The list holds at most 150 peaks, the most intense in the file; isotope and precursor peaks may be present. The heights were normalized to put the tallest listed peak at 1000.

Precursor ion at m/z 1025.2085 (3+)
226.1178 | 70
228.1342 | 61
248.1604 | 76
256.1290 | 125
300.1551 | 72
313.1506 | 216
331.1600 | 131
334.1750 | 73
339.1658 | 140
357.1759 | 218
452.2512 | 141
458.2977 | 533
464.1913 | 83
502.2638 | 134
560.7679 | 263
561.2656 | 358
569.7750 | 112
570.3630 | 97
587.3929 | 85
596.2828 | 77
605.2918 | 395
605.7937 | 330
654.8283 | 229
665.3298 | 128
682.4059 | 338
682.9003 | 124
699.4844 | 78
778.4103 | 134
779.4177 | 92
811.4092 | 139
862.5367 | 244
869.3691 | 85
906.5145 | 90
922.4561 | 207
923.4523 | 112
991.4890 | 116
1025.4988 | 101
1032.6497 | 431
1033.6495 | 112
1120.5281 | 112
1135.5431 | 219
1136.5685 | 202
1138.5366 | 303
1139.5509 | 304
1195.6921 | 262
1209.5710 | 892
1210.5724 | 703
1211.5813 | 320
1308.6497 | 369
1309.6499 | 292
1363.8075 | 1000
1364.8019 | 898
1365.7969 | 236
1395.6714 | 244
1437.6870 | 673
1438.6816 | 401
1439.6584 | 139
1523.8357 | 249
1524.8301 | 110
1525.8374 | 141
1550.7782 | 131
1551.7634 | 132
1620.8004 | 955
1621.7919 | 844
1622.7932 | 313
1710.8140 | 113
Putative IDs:
* (ac)-AAATIVHDTSEAVELC(cam)PAYGLYLKPITK, confident, 99%
Elemental formula: C139H221N33O43S
Precursor mass error: +6.3 ppm
Bonds covered: 15 of 27
Species: Homo sapiens
Precursor neutral mass: 3072.604 Da
Order taken from the database: A1-A3, I5-T9, S10-E11, P17-A18, G20-L21, L23-K24, P25-I26, T27-K28
Peak assignments:
228.1342  a3
248.1604  y2
256.1290  b3
300.1551  int(EAV)
334.1750  int(YGL)
339.1658  b4-H2O
357.1759  b4
452.2512  b5-H2O
458.2977  y4
502.2638  int(PAYGL)
560.7679  b11-H2O++
561.2656  b11-H2O++ isotope
569.7750  b11++
596.2828  b12-H2O++
605.2918  b12++
605.7937  b12++ isotope
654.8283  b13++
665.3298  int(PAYGLY)
682.4059  y12++
699.4844  y6
862.5367  y7
922.4561  b9
923.4523  b9 isotope
991.4890  b10-H2O
1032.6497  y9
1033.6495  y9 isotope
1120.5281  b11-H2O
1138.5366  b11
1195.6921  y10
1209.5710  b12
1210.5724  b12 isotope
1211.5813  b12 2nd isotope
1308.6497  b13
1309.6499  b13 isotope
1363.8075  y12
1364.8019  y12 isotope
1365.7969  y12 2nd isotope
1437.6870  b14
1438.6816  b14 isotope
1523.8357  y13
1524.8301  y13 isotope
1525.8374  y13 2nd isotope
1550.7782  b15
1710.8140  b16

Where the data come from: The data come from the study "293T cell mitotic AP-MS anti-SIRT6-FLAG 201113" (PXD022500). In terms of species, the sample is from Homo sapiens. Experimental condition: strain: HEK293T; material: cells; treatment: paclitaxel (mitotic arrest); time: mitosis; medium: DMEM with 10% fetal bovine serum; extract: anti-FLAG immunoprecipitation, in-gel digest. Proteolysis: trypsin. Instrument: Q Exactive HF; fragmentation: HCD.